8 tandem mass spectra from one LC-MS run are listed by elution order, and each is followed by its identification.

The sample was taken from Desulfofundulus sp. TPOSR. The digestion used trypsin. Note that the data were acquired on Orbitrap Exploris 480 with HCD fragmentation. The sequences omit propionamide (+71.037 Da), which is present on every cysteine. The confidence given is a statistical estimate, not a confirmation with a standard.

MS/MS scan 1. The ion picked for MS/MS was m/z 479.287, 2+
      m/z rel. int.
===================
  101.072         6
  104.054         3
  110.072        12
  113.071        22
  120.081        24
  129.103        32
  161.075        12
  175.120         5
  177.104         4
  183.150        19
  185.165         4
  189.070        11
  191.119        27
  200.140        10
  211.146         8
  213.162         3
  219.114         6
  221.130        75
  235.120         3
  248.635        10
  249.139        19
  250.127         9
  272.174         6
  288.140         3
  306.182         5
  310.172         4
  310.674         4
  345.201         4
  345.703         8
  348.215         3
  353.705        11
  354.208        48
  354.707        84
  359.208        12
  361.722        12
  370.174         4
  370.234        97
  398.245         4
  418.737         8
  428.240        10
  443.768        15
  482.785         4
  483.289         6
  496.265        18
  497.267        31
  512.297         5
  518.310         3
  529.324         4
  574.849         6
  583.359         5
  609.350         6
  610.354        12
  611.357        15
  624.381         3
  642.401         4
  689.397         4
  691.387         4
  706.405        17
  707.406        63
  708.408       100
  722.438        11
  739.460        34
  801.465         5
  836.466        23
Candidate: AFPITRPR 0.98
Modifications: none | Source protein: Delta-aminolevulinic acid dehydratase (SAMN02745219_03070, A0A1M6L797)
Explained peaks:
- 175.120: y1
- 272.174: y2
- 529.324: y4
- 642.401: y5
- 739.460: y6
- 370.234: y6²⁺
- 443.768: y7²⁺
- 219.114: b2
- 512.297: y4-NH3
- 722.438: y6-NH3
- 361.722: y6-NH3²⁺
- 191.119: a2
- 120.081: immonium F
Probable co-eluting peptide: TFPLHSPR/2 at m/z 477.76, with y3 359.208, y4 496.265, y5 609.350, y6 706.405

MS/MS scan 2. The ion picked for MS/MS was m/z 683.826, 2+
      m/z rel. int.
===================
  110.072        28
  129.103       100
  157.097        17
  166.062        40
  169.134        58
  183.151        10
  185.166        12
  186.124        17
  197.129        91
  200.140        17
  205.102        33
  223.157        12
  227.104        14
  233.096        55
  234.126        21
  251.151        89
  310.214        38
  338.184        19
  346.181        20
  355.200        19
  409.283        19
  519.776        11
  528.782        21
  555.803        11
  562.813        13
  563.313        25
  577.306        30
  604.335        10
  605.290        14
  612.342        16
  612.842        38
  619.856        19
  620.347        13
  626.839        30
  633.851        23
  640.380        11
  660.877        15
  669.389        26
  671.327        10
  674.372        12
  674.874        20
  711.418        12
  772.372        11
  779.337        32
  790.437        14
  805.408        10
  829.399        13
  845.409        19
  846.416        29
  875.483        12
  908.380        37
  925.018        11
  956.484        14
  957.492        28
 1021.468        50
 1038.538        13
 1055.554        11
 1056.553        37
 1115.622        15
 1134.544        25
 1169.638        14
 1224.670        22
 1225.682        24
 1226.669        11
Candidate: TMILECTGNEGK 0.90
Modifications: only the fixed ones | Source protein: Acetolactate synthase small subunit (SAMN02745219_01103, A0A1M6E5A2)
Explained peaks:
- 605.290: y6
- 779.337: y7
- 908.380: y8
- 1021.468: y9
- 1134.544: y10
- 233.096: b2
- 346.181: b3
- 129.103: y1-H2O
- 186.124: y2-H2O
- 205.102: a2

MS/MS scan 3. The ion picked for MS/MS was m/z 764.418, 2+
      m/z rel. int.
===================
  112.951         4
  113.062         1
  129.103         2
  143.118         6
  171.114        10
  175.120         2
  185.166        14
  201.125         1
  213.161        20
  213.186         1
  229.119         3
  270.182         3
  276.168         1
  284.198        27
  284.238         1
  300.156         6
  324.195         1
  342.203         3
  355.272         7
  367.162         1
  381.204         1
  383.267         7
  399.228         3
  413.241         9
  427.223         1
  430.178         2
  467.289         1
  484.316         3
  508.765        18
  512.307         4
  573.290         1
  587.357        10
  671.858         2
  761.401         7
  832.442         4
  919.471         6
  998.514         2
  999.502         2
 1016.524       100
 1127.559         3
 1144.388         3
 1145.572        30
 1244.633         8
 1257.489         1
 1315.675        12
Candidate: LVAVEPSACPTLTR 0.99
Modifications: only the fixed ones | Source protein: Tryptophan synthase beta chain (trpB, A0A1M6HEH4)
Explained peaks:
- 175.120: y1
- 276.168: y2
- 587.357: y5
- 761.401: y6
- 832.442: y7
- 919.471: y8
- 1016.524: y9
- 508.765: y9²⁺
- 1145.572: y10
- 573.290: y10²⁺
- 1244.633: y11
- 1315.675: y12
- 213.161: b2
- 284.198: b3
- 383.267: b4
- 512.307: b5
- 998.514: y9-H2O
- 999.502: y9-NH3
- 1127.559: y10-H2O
- 185.166: a2
- 355.272: a4
- 484.316: a5
- 143.118: internal-VA-CO
- 171.114: internal-VA
- 201.125: internal-VE-CO
- 229.119: internal-VE
- 270.182: internal-VAV
- 300.156: internal-AVE
- 399.228: internal-VAVE
- 413.241: internal-PTLT
- 430.178: internal-PSAC

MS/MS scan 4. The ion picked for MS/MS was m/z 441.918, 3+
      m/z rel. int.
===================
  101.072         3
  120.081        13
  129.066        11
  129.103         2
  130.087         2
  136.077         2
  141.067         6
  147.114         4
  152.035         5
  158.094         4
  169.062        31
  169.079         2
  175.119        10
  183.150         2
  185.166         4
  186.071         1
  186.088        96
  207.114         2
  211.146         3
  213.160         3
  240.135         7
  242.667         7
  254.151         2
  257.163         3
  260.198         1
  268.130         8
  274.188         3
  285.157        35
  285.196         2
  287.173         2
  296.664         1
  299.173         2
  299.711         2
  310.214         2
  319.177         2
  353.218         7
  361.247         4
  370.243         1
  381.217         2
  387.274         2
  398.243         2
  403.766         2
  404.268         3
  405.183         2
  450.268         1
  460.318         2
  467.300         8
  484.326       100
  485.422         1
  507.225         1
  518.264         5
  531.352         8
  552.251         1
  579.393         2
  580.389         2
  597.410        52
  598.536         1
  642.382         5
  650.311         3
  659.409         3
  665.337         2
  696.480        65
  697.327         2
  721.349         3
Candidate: M[+15.9949]KELFQAVTIK 0.90
Modifications: oxidation on M1 | Source protein: Molybdopterin molybdenumtransferase (SAMN02745219_01156, A0A1M6E9V3)
Explained peaks:
- 147.114: y1
- 260.198: y2
- 361.247: y3
- 460.318: y4
- 531.352: y5
- 659.409: y6
- 405.183: b3
- 518.264: b4
- 665.337: b5
- 129.103: y1-H2O
- 130.087: y1-NH3
- 642.382: y6-NH3
- 101.072: immonium Q
- 120.081: immonium F

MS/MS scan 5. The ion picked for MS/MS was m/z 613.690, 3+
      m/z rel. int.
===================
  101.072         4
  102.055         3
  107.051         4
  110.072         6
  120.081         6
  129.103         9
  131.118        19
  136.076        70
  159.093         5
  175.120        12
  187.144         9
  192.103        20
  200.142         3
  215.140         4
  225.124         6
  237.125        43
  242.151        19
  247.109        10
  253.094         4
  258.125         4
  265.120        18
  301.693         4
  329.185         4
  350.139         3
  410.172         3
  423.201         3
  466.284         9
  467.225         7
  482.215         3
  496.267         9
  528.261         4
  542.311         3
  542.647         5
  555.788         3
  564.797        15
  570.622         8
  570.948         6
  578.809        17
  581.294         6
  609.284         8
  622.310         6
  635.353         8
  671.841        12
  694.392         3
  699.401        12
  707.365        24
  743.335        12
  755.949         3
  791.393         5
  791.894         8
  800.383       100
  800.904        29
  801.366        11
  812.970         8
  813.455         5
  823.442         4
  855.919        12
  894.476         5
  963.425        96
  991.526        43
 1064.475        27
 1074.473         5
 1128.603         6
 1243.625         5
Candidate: TINIKIPAGVDDGTRLR 0.90
Modifications: none | Source protein: Chaperone protein DnaJ (dnaJ, A0A1M6AB14)
Explained peaks:
- 175.120: y1
- 301.693: y5²⁺
- 578.809: y11²⁺
- 635.353: y12²⁺
- 699.401: y13²⁺
- 755.949: y14²⁺
- 812.970: y15²⁺
- 542.311: y15³⁺
- 215.140: b2
- 329.185: b3
- 187.144: a2
- 542.647: y15³⁺+i

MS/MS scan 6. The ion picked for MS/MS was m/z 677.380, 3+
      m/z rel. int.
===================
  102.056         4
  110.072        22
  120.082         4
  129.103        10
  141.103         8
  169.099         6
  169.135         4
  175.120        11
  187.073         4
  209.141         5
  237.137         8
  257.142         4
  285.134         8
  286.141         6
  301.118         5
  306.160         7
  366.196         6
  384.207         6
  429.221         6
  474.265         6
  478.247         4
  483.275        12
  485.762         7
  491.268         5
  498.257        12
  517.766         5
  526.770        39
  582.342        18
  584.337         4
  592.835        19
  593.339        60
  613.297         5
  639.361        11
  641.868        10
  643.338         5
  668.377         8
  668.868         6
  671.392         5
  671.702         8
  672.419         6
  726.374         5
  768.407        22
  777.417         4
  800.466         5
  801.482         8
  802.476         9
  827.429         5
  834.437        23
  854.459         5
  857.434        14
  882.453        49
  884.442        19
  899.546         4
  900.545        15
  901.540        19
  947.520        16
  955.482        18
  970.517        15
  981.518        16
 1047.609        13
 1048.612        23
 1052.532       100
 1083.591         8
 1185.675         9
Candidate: NRFPQVDLILGTHNLHR 0.90
Modifications: none
Explained peaks:
- 175.120: y1
- 777.417: y6
- 834.437: y7
- 947.520: y8
- 474.265: y8²⁺
- 639.361: y16³⁺
- 643.338: b5
- 857.434: b7
- 429.221: b7²⁺
- 970.517: b8
- 485.762: b8²⁺
- 1083.591: b9
- 498.257: b4-NH3
- 668.868: b12-H2O²⁺
- 671.702: precursor-NH3³⁺
- 110.072: immonium H
- 120.082: immonium F

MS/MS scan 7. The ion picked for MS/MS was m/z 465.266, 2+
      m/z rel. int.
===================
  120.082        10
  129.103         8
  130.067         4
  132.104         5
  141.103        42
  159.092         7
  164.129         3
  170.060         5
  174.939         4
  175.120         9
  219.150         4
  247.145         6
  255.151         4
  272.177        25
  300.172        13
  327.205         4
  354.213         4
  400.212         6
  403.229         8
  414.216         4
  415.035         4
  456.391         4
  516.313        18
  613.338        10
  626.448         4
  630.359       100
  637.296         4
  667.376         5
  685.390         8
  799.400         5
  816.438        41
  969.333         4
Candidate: IWNLVER 0.99
Modifications: none | Source protein: DNA-protecting protein DprA (dprA, A0A6N7IMR6)
Explained peaks:
- 175.120: y1
- 403.229: y3
- 516.313: y4
- 630.359: y5
- 816.438: y6
- 300.172: b2
- 414.216: b3
- 613.338: y5-NH3
- 400.212: y6-NH3²⁺
- 272.177: a2
- 327.205: internal-NLV
- 159.092: immonium W

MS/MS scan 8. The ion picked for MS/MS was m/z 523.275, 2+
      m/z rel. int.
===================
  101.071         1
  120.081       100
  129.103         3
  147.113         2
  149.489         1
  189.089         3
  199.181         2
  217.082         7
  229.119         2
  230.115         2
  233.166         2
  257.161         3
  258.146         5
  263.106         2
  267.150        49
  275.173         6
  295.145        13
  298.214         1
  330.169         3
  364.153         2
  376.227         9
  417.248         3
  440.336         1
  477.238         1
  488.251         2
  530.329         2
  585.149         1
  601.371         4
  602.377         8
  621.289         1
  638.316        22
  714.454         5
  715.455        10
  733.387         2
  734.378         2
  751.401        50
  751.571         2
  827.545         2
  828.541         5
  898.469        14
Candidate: FFLDFTQK 0.99
Modifications: none
Explained peaks:
- 147.113: y1
- 275.173: y2
- 638.316: y5
- 751.401: y6
- 898.469: y7
- 295.145: b2
- 129.103: y1-H2O
- 257.161: y2-H2O
- 258.146: y2-NH3
- 621.289: y5-NH3
- 733.387: y6-H2O
- 734.378: y6-NH3
- 267.150: a2
- 229.119: internal-LD
- 230.115: internal-TQ
- 263.106: internal-DF
- 364.153: internal-DFT
- 477.238: internal-LDFT
- 101.071: immonium Q
- 120.081: immonium F